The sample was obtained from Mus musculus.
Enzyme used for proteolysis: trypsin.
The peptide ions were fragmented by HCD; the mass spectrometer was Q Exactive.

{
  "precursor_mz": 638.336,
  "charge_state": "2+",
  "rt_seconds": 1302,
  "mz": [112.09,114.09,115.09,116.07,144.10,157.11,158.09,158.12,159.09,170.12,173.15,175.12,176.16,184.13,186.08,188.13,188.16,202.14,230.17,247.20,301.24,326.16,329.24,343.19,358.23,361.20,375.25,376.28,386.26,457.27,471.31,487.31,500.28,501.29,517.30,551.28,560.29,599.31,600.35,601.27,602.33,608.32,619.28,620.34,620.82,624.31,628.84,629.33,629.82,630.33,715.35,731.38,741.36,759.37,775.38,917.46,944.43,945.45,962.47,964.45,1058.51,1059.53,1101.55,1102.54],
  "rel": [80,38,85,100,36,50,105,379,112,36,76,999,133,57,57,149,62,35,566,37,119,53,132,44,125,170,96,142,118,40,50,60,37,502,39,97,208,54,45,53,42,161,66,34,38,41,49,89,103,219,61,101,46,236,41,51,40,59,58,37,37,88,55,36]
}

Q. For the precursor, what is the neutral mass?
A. A neutral mass of 1274.657 Da follows from (m/z − 1.00728) × 2.

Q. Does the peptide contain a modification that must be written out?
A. Yes, as follows: a TMT 6/10/11-plex tag on the N-terminus.

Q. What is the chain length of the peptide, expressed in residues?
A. The peptide is 8 residues long.

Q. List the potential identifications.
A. (+229.16)-VGDEEWRR
Confidence in the match: 99%

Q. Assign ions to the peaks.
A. {"imm R-NH3": 112.09, "y1-H2O": 157.11, "y1-NH3": 158.09, "imm W": 159.09, "y1": 175.12, "whole tag": 230.17, "a1": 301.24, "b1": 329.24, "internal-WR": 343.19, "b2": 386.26, "y3-NH3": 500.28, "b3": 501.29, "y3": 517.30, "b7++": 551.28, "internal-EEWR": 601.27, "a4": 602.33, "precursor-H2O++": 629.33, "precursor-NH3++": 629.82, "b4": 630.33, "a5": 731.38, "b5-H2O": 741.36, "b5": 759.37, "y5": 775.38, "a6": 917.46, "b6": 945.45, "b7": 1101.55}